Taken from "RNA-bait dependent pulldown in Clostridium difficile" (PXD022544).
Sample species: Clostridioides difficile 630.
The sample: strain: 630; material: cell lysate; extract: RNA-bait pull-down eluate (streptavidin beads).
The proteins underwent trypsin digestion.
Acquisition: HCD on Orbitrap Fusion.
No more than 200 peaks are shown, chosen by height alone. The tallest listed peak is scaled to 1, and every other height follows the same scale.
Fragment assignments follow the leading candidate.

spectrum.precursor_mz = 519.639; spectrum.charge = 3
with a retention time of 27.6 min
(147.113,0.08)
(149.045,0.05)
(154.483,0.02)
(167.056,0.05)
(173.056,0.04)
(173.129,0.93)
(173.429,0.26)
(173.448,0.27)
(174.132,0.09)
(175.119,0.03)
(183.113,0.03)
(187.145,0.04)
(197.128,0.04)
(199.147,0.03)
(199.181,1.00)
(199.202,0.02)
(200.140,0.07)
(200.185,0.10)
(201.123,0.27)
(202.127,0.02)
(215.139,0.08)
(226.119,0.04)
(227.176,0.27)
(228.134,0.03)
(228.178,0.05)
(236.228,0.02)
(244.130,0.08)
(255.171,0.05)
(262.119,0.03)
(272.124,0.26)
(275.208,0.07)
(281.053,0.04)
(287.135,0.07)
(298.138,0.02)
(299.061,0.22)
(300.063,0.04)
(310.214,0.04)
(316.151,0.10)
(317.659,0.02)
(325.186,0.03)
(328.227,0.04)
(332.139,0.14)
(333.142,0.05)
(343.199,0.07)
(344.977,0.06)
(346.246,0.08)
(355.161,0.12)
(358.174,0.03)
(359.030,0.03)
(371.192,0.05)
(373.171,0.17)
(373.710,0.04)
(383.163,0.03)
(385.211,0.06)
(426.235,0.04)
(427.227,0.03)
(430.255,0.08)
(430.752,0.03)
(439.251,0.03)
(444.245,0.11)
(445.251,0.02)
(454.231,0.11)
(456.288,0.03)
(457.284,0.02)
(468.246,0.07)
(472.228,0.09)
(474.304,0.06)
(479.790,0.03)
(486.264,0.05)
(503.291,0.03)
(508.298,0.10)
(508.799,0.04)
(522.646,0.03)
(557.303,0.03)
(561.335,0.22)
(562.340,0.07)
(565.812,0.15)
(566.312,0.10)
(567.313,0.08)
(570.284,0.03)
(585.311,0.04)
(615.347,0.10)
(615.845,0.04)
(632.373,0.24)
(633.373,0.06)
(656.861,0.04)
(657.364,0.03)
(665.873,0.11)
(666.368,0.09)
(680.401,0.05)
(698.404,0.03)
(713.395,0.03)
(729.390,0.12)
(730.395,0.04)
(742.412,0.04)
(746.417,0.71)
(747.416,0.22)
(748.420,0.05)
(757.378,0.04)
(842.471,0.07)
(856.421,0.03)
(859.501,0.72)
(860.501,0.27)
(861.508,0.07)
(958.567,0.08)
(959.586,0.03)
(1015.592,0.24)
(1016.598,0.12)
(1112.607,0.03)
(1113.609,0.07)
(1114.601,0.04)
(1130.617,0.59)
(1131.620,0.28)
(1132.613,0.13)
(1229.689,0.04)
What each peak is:
- 147.113: y1
- 275.208: y2
- 346.246: y3
- 474.304: y4
- 561.335: y5
- 632.373: y6
- 746.417: y7
- 373.710: y7(2+)
- 859.501: y8
- 430.255: y8(2+)
- 958.567: y9
- 479.790: y9(2+)
- 1015.592: y10
- 508.298: y10(2+)
- 1130.617: y11
- 565.812: y11(2+)
- 1229.689: y12
- 615.347: y12(2+)
- 665.873: y13(2+)
- 227.176: b2
- 328.227: b3
- 698.404: b7
- 729.390: y7-NH3
- 842.471: y8-NH3
- 1112.607: y11-H2O
- 557.303: y11-NH3(2+)
- 656.861: y13-H2O(2+)
- 310.214: b3-H2O
- 680.401: b7-H2O
- 199.181: a2
- 173.056: int(N[Deamidated]G)
- 173.129: int(TV-CO)
- 183.113: int(TV-H2O)
- 187.145: int(IT-CO)
- 197.128: int(IT-H2O)
- 200.140: int(AK)
- 201.123: int(TV)
- 215.139: int(IT)
- 228.134: int(IN)
- 272.124: int(VN[Deamidated]G)
- 287.135: int(ASQ)
- 298.138: int(TVN[Deamidated]-H2O)
- 316.151: int(TVN[Deamidated])
- 358.174: int(ASQA)
- 371.192: int(VN[Deamidated]GV)
- 373.171: int(TVN[Deamidated]G)
- 385.211: int(N[Deamidated]GVI)
- 174.132: int(TV-CO) M+1
- 200.185: a2 M+1
- 202.127: int(TV) M+1
- 228.178: b2 M+1
- 430.752: y8(2+) M+1
- 508.799: y10(2+) M+1
- 562.340: y5 M+1
- 566.312: y11(2+) M+1
- 615.845: y12(2+) M+1
- 633.373: y6 M+1
- 657.364: y13-H2O(2+) M+1
- 730.395: y7-NH3 M+1
- 747.416: y7 M+1
- 748.420: y7 M+2
- 860.501: y8 M+1
- 861.508: y8 M+2
- 1016.598: y10 M+1
- 1131.620: y11 M+1
Leading candidate: IITVN[Deamidated]GVINASQAKK (prob. 0.99)
Calculated monoisotopic mass: 1555.8934 Da; Protein match: Nitrite and sulfite reductase subunit (CD630_17960, Q187A4); Observed mass: 1555.895 Da; Order not shown by the fragments: none